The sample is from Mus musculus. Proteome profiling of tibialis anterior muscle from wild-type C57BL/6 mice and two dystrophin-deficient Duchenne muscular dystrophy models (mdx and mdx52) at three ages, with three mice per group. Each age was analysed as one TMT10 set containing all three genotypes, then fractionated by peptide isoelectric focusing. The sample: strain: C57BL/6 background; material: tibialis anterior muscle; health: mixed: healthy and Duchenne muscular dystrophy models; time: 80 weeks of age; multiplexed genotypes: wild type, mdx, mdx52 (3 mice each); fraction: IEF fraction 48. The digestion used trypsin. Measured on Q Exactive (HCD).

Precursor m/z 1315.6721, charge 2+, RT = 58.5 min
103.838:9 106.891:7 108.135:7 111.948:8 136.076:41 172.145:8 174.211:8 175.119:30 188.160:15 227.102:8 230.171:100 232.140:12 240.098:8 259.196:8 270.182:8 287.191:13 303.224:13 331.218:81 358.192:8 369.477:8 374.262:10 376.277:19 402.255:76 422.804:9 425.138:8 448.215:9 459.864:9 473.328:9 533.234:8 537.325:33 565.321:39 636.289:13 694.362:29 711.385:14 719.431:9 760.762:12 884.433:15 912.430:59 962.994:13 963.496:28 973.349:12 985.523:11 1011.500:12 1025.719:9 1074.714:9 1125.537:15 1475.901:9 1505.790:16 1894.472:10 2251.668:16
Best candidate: [TMT6plex]-TAYEW[Dioxidation]VNPAAYGLVVVTSSEGR, 90%
Explained intensity: 65%; Source protein: E3 ubiquitin-protein ligase HECTD1 (Hectd1, Q69ZR2); Location: 1091-1112; Neutral mass: 2629.330 Da
Annotation: 136.076 imm. Y, 175.119 y1, 230.171 intact tag, 232.140 y2, 270.182 int(GLV), 303.224 a1, 331.218 b1, 374.262 a2, 402.255 b2, 448.215 y4, 537.325 a3, 565.321 b3, 636.289 y6, 694.362 b4, 884.433 a5, 912.430 b5, 1011.500 b6, 1125.537 b7, 1505.790 y15